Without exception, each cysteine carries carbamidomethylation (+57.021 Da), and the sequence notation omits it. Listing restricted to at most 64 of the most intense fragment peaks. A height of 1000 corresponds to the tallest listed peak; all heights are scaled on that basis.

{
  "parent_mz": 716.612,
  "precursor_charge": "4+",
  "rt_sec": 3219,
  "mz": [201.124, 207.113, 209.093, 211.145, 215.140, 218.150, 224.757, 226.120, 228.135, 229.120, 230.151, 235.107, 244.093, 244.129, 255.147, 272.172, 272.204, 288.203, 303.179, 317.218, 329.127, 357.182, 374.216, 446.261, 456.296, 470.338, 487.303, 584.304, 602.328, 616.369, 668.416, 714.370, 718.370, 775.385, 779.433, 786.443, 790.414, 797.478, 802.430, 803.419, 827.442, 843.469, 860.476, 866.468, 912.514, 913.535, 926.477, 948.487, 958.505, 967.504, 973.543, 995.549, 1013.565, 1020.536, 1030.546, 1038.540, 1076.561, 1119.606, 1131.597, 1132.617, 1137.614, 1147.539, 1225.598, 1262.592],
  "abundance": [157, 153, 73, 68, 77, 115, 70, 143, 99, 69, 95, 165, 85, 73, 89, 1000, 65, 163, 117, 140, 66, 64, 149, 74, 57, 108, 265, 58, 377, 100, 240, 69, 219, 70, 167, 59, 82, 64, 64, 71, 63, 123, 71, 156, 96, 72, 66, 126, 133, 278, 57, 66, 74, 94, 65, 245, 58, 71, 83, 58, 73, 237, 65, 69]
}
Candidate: YATKPGTATGVADFGGMTVATSYEGIVAK
ID confidence: 0.90
Lower-ranked matches: -
Elemental formula: C127H199N31O42S
Calculated monoisotopic mass: 2862.4110 Da
Bond coverage: 11 of 28
Observed mass: 2862.419 Da
Annotation: 201.124 y2-NH3, 207.113 a2, 218.150 y2, 228.135 internal GVA, 235.107 b2, 317.218 y3, 616.369 y6, 779.433 y7, 790.414 b8, 866.468 y8, 948.487 b10, 967.504 y9, 1020.536 y10-H2O, 1038.540 y10, 1119.606 y11-H2O, 1137.614 y11

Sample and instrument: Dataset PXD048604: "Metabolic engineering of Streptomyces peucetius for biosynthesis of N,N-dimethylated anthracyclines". Sample: Streptomyces peucetius subsp. caesius. Enzymatic digestion was performed using trypsin. Spectra were acquired by HCD fragmentation; the instrument was Q Exactive HF.